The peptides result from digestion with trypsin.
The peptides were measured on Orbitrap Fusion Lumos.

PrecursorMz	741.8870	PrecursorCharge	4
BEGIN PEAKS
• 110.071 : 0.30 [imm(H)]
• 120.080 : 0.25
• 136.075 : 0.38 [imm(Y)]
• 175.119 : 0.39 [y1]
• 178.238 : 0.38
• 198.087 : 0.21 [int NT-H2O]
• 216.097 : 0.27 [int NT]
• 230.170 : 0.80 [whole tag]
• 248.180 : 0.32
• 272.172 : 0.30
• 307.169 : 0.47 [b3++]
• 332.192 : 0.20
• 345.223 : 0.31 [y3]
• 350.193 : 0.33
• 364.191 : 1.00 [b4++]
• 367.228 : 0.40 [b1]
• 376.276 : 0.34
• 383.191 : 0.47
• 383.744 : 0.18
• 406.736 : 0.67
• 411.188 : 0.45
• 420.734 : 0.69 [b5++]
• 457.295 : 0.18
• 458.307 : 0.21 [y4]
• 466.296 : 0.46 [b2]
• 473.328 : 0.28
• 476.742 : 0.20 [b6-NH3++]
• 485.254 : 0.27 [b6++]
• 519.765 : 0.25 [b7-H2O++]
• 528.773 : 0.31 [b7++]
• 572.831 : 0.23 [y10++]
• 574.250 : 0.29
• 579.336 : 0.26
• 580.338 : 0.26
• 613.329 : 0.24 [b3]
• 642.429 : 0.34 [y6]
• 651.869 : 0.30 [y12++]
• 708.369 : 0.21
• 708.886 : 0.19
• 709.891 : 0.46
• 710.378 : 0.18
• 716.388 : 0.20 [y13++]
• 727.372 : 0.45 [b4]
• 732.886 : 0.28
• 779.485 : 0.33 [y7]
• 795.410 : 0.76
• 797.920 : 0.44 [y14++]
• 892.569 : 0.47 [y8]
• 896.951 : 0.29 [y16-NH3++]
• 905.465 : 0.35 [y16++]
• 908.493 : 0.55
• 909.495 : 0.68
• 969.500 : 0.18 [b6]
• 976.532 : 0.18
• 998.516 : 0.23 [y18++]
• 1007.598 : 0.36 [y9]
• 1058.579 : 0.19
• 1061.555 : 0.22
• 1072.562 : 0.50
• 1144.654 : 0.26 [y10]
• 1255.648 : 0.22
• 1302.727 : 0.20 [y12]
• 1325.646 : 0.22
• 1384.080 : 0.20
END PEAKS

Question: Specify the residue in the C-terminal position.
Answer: Arginine [R].

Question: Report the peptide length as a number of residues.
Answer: A total of 24 residues.

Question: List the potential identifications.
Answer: {"[+229.1629]-HVM[+15.9949]NLESVNTYEGTHDIHALILGR": "99%"}